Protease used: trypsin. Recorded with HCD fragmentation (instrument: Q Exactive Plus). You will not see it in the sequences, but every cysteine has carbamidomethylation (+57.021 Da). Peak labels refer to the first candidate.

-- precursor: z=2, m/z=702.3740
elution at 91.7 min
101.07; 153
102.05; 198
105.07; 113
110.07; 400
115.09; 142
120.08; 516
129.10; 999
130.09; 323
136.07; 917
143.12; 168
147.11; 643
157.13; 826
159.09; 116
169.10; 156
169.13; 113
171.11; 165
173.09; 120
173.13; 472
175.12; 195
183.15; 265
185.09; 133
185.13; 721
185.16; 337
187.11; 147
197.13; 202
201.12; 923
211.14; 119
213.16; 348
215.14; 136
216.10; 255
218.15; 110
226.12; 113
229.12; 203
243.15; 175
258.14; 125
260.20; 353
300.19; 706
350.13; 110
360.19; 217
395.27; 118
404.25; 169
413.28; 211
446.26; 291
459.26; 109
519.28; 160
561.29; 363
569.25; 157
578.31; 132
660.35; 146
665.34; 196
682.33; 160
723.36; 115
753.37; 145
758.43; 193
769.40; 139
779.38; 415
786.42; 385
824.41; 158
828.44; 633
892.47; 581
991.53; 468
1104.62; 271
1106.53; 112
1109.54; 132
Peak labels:
129.10,y1-H2O
136.07,imm Y
157.13,a2
185.13,b2
147.11,y1
828.44,y8
561.29,y5
260.20,y2
130.09,y1-NH3
446.26,y4
569.25,int. PAVDAD
660.35,y6
1106.53,y10
Likeliest peptide: AILDYPAVDADLK 99%
Mods: none | Chemical formula: C64H102N14O21 | Mass error: -0.7 ppm | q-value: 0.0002 | Residues whose order the peaks leave open: A1-I2, D4-Y5, P6-A7, A10-D11